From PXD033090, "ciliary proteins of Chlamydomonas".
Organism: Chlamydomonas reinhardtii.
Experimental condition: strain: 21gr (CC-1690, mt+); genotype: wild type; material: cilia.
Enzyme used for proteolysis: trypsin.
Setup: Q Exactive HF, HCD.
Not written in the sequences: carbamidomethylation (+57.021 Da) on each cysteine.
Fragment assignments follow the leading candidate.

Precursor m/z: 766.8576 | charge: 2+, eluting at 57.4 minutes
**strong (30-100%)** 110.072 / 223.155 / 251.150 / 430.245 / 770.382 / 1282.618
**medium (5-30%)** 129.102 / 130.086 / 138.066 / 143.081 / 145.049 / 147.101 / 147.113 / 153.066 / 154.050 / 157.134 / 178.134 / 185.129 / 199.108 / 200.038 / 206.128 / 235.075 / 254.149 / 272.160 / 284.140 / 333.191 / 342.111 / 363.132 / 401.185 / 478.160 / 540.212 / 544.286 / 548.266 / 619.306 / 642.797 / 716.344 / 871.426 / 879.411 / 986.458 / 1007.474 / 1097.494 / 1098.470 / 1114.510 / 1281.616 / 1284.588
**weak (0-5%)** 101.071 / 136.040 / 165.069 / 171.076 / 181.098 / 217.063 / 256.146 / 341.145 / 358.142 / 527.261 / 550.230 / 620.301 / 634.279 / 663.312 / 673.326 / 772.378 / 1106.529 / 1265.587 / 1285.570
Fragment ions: y6+ (770.382), y3+ (430.245), a2+ (157.134), y7+ (871.426), b2+ (185.129), y8+ (986.458), y9+ (1114.510), y4+ (544.286), y9-NH3+ (1097.494), y1+ (147.113), b3-H2O+ (254.149), y2+ (333.191), b3+ (272.160), y1-H2O+ (129.102), y11-CH4SO+ (1284.588), y1-NH3+ (130.086), int(SM(+15.99)QD) (478.160), int(SM(+15.99)Q) (363.132), b4-H2O+ (401.185), int(PEN) (341.145), y5+ (673.326), y4-NH3+ (527.261), immonium Q (101.071)
Top candidate: ALSM(+15.99)QDTPENPWK - 99%
Chemical formula: C66H101N17O23S
Theoretical neutral mass: 1531.6977 Da
Precursor error: +1.9 ppm
Explained intensity: 34%
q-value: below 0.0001
Observed mass: 1531.701 Da